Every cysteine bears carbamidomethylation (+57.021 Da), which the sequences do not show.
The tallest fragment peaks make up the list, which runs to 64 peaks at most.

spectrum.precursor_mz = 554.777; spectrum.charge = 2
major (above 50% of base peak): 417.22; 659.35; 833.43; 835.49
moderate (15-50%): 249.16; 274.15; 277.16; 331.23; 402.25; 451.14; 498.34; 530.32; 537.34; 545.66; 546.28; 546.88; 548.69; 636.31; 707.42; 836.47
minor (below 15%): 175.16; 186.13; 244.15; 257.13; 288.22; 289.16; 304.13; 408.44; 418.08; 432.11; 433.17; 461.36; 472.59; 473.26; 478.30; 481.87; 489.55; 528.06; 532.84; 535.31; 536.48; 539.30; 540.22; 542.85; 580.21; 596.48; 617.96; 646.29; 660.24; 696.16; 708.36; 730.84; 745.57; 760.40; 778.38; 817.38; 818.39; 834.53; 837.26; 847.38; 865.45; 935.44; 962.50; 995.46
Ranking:
#1 ICQATGFSPK | 99%
Mods: only the fixed ones
Share of listed intensity explained: 42%
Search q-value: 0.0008
Cleavage: one end was not made by the enzyme
Residues the ladder does not order: none
Annotated peaks: {"y2 +PK": 244.15, "y3 +S": 331.23, "y4 +F": 478.30, "y5 +G": 535.31, "y6 +T": 636.31, "y7 +A": 707.42, "y8 +Q": 835.49, "y9 +C": 995.46, "y9++": 498.34, "b2 +IC": 274.15, "b3 +Q": 402.25, "b4 +A": 473.26, "b7 +TGF": 778.38, "b8 +S": 865.45, "b9 +P": 962.50, "y4-NH3": 461.36, "y8-H2O": 817.38, "y8-NH3": 818.39, "b7-H2O": 760.40, "b8-H2O": 847.38, "precursor-H2O++": 545.66, "y7 isotope": 708.36, "y8 isotope": 836.47}

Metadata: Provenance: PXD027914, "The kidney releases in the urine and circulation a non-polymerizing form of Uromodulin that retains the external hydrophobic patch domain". The sample comes from Homo sapiens. Experimental condition: method: Orbitrap Fusion Lumos, trypsin digest, CID. Protein digestion was performed with trypsin. Ion dissociation was performed by CID. Expect fragment mass errors of up to 0.5 m/z.